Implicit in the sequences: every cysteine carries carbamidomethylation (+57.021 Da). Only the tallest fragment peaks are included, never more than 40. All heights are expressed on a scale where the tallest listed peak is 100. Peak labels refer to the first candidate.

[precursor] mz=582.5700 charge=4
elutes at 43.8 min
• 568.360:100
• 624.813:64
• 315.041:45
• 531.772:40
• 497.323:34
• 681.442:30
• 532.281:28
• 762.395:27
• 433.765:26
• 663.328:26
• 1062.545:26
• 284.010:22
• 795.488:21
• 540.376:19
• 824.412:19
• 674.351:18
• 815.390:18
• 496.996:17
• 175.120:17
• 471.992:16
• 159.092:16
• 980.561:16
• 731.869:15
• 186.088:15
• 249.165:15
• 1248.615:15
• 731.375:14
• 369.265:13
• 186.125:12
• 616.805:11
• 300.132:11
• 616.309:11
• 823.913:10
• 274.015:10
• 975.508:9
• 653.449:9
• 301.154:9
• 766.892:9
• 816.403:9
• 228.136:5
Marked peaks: [(175.12, "y(1) +R"), (532.28, "y(4) +KND"), (663.33, "y(5) +M"), (762.40, "y(6) +V"), (975.51, "y(8) +NV"), (1062.55, "y(9) +S"), (531.77, "y(9)++"), (1248.62, "y(10) +W"), (624.81, "y(10)++"), (674.35, "y(11)++ +V"), (731.38, "y(12)++ +N"), (766.89, "y(13)++ +A"), (823.91, "y(14)++ +N"), (369.27, "b(3) +RIV"), (497.32, "b(4) +Q"), (249.17, "b(4)++"), (568.36, "b(5) +A"), (681.44, "b(6) +L"), (795.49, "b(7) +N"), (433.77, "b(8)++ +A"), (980.56, "b(9) +N"), (616.31, "y(10)-NH3++"), (815.39, "y(14)-NH3++"), (653.45, "a(6)"), (186.09, "internal NA"), (228.14, "internal VQ"), (300.13, "internal NAN"), (301.15, "internal SNV"), (159.09, "imm. W"), (616.81, "y(10)-NH3++ M+1"), (824.41, "y(14)++ M+1")]
Putative IDs:
1) RIVQALNANVWSNVVMKNDR - near certain
Formula: C100H167N33O29S; Theoretical neutral mass: 2326.2328 Da; Precursor mass error: +7.8 ppm; Cleavages seen: 14 of 19; Protein match: Alpha- and gamma-adaptin-binding protein p34 (AAGAB, Q6PD74); Protein positions: 161-180; Neutral mass: 2326.251 Da; Residues whose order the peaks leave open: R1-V3, N13-V14, K17-D19

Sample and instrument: The sample is from Homo sapiens. Proteins were subjected to digestion with trypsin. How were the ions fragmented? By HCD.